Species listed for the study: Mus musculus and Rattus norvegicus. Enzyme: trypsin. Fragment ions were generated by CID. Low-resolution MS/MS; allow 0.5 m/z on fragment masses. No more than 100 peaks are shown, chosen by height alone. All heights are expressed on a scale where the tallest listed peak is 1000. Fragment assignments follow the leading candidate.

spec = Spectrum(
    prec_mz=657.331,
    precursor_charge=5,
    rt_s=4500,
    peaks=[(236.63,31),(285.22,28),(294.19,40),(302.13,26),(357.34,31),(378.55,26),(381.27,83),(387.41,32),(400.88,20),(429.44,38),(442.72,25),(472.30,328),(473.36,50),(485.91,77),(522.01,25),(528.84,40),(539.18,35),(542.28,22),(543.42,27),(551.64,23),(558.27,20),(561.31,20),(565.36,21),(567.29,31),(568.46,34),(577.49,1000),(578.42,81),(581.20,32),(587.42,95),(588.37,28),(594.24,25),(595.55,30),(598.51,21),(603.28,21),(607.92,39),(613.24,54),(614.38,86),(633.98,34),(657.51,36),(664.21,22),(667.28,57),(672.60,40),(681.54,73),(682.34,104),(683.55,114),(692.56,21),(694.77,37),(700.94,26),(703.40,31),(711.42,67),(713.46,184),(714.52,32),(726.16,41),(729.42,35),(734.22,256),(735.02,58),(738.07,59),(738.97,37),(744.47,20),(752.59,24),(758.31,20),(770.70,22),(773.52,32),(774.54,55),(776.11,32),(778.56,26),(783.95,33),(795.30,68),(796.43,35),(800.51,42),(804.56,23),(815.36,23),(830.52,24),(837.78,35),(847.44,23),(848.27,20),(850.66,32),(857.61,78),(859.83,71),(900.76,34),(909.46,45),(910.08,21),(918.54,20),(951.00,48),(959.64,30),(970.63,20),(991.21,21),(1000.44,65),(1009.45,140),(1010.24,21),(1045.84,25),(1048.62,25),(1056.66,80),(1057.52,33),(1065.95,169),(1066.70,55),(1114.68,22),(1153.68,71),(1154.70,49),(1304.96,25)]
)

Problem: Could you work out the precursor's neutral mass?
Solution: It comes to 3281.619 Da, via (m/z − 1.00728) × 5.

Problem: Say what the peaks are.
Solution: 472.30 = y(4) | 587.42 = y(5) +D | 773.52 = y(6) +W | 1153.68 = y(10) | 577.49 = y(10)^2+ | 683.55 = y(12)^2+ +VL | 734.22 = y(13)^2+ +T | 614.38 = b(5) | 713.46 = b(6) +V | 800.51 = b(7) +S | 970.63 = b(9) +GI | 1009.45 = b(18)^2+ | 1065.95 = b(19)^2+ +L | 1056.66 = y(9) or b(19)-18^2+ | 473.36 = y(4) M+1 | 588.37 = y(5) M+1 | 714.52 = b(6) M+1 | 1154.70 = y(10) M+1

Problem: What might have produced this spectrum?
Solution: DRNDLVSGIDEFLDQVTVLPPGEWDPSIR [high]

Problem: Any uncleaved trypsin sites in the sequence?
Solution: 1, namely after R2.

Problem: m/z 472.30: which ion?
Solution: Peak at m/z 472.30, assigned y(4): the last 4 residues (PSIR), charge 1+.

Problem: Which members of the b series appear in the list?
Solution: b5, b6, b7, b9, b18 and b19.